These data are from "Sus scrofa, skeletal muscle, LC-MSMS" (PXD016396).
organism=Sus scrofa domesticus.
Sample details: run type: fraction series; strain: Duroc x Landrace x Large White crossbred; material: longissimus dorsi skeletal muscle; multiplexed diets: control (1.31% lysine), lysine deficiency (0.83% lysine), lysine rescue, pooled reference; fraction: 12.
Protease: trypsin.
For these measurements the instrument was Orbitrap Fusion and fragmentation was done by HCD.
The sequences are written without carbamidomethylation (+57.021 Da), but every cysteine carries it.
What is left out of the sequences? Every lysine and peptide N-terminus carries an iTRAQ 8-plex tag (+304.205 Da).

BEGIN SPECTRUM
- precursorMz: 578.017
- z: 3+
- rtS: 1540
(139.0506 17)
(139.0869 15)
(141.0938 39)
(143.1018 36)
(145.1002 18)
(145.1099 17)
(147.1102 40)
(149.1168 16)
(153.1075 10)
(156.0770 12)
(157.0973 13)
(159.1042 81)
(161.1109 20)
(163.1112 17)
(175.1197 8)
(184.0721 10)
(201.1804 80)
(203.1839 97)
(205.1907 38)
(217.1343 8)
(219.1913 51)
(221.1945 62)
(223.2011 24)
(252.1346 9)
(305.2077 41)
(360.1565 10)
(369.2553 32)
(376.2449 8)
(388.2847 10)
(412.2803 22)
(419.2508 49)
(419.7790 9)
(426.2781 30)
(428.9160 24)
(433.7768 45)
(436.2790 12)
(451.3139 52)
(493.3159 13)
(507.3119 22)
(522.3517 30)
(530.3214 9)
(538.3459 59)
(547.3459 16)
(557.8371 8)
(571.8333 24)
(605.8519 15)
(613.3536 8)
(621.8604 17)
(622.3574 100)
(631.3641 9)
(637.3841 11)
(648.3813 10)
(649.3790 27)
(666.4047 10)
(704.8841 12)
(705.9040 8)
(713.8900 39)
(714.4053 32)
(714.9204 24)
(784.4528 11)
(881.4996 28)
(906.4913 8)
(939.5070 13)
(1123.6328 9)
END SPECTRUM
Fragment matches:
451.3139  y1
522.3517  y2
637.3841  y3
784.4528  y4
881.4996  y5
419.2508  b1
426.2781  b2^2
605.8519  b5^2
What it could be:
#1 NKPFDAK	probable
Theoretical neutral mass: 1731.0447 Da
Intensity explained: 14%
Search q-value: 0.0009
Stretches of unproven order: none